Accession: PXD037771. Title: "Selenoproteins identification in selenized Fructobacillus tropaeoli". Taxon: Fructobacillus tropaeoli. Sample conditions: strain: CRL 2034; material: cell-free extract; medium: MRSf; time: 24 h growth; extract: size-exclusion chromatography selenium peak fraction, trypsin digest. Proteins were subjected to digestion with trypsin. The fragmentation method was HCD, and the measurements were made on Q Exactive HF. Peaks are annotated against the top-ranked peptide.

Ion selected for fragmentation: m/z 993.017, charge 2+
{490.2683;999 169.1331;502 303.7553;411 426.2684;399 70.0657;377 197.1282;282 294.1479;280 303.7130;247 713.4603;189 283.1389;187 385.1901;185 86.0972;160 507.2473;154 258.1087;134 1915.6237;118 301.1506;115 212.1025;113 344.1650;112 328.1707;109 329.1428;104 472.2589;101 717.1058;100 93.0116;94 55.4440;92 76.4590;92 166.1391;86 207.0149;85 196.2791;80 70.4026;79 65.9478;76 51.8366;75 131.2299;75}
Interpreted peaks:
* 490.2683 = y4
* 426.2684 = y4-CH4SO
* 70.0657 = imm(P)
* 294.1479 = y2
* 385.1901 = internal-PVMG
* 86.0972 = imm(L/I)
* 507.2473 = b6-H2O
* 258.1087 = b3
* 301.1506 = a4
* 344.1650 = internal-PVM(+15.99)
* 328.1707 = internal-PVM
* 329.1428 = b4
* 472.2589 = y4-H2O
Peptide: EAGAPVMGIANSAGGIVPVM(+15.99)K [possible]